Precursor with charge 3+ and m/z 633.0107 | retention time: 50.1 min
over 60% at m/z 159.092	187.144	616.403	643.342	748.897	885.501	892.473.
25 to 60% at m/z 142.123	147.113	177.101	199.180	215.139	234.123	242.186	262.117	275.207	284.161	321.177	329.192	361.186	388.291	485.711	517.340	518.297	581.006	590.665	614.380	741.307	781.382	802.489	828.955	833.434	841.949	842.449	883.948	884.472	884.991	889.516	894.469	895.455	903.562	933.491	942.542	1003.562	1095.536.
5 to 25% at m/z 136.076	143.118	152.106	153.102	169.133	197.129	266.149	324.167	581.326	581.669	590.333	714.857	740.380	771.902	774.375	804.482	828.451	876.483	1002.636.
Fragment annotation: 147.113 is y1; 159.092 is immonium W; 187.144 is a2; 197.129 is b2-H2O; 215.139 is b2; 242.186 is internal LK; 275.207 is y2; 284.161 is b3-H2O; 324.167 is internal SVH; 388.291 is y3; 517.340 is y4; 616.403 is y5; 740.380 is y12-NH3++; 748.897 is y12++; 781.382 is b7; 802.489 is y6; 833.434 is y14-NH3++; 841.949 is y14++; 842.449 is y14++ 13C; 883.948 is y15-NH3++; 889.516 is y7; 892.473 is y15++; 894.469 is b8; 1003.562 is y8; 1095.536 is b10
Call: LTSVHENLNSWVELKK - secure, 99%
Formula: C85H137N23O26 | Theoretical neutral mass: 1896.0105 Da | Bond coverage: 12 of 15 | Protein match: E3 ubiquitin-protein ligase MYCBP2 (Mycbp2, Q7TPH6) | Protein's organism: Mus musculus | Measured neutral mass: 1896.010 Da | Residues whose order the peaks leave open: S3-V4, H5-N7

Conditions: Sample: Mus musculus. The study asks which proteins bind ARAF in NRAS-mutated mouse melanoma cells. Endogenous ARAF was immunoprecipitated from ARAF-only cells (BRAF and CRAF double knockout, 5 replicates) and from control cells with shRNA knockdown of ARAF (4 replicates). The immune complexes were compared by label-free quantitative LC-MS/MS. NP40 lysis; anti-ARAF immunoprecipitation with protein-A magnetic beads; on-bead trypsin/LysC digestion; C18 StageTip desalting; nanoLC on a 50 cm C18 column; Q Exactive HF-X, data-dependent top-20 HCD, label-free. The sample: strain: NRAS-mutated mouse melanoma cells; material: cultured melanoma cells; medium: HAM F-12 with 10% fetal bovine serum; extract: anti-ARAF immunoprecipitation, on-bead tryptic digest. The digest was prepared with trypsin. Data were collected with HCD fragmentation on Q Exactive HF-X.